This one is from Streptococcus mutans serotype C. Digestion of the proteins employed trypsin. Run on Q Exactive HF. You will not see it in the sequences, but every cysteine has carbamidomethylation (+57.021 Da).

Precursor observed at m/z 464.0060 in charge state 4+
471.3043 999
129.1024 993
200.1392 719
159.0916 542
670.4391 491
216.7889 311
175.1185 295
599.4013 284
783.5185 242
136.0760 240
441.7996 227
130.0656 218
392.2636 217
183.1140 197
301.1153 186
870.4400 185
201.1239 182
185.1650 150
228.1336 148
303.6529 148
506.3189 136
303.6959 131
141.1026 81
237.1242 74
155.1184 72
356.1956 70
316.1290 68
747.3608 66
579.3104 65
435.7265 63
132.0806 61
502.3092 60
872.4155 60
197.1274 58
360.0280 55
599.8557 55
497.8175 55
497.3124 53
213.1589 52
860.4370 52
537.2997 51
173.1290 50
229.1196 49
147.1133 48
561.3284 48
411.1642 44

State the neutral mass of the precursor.
Neutral mass = 4 × (m/z − 1.00728) = 1851.995 Da.

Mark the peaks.
m/z 175.1185: y(1)
m/z 471.3043: y(4)
m/z 599.4013: y(5)
m/z 670.4391: y(6)
m/z 783.5185: y(7)
m/z 392.2636: y(7)^2
m/z 441.7996: y(8)^2
m/z 506.3189: y(9)^2
m/z 228.1336: b(2)
m/z 356.1956: b(3)
m/z 497.3124: y(9)-H2O^2
m/z 200.1392: a(2)
m/z 185.1650: int VL-CO
m/z 201.1239: int EV-CO
m/z 213.1589: int VL
m/z 229.1196: int EV
m/z 301.1153: int QGD
m/z 316.1290: int WE
m/z 159.0916: imm(W)
m/z 497.8175: y(9)-H2O^2 iso1

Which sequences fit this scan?
  NIQGDQWEVLAKPAKR (very strong, 99%)

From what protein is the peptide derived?
S-adenosylmethionine:tRNA ribosyltransferase-isomerase (queA, Q8DV72), residues 86 to 101.

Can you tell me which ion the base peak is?
The peak at m/z 471.3043 is assigned to y(4), which represents the last 4 residues (PAKR), charge 1+.